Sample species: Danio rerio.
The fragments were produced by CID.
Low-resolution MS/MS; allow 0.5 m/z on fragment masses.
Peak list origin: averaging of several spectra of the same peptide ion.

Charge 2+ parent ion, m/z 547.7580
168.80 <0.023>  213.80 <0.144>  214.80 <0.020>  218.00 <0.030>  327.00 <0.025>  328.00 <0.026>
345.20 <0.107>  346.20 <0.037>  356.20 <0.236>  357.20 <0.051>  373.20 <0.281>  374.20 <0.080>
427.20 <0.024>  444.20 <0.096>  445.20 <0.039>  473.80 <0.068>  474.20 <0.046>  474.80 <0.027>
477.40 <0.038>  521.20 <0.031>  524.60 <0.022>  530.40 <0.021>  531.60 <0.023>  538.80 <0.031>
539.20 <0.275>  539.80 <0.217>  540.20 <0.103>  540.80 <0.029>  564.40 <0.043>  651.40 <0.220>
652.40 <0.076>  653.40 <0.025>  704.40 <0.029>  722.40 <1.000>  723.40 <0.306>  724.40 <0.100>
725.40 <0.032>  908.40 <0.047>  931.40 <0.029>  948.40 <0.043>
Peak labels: {"345.20": "a2", "356.20": "b2-NH3", "357.20": "b2-NH3 iso1", "373.20": "b2", "374.20": "b2 iso1", "427.20": "b3-NH3", "444.20": "b3", "445.20": "b3 iso1", "477.40": "y4", "538.80": "precursor-H2O 2+", "564.40": "y5", "651.40": "y6", "652.40": "y6 iso1", "704.40": "y7-H2O", "722.40": "y7", "723.40": "y7 iso1", "908.40": "y8", "948.40": "b8"}
Best hit: WWASSC[+57.0215]VAK
Confidence: 99%
PTMs: carbamidomethylation on C6
Residues whose order the peaks leave open: C6-A8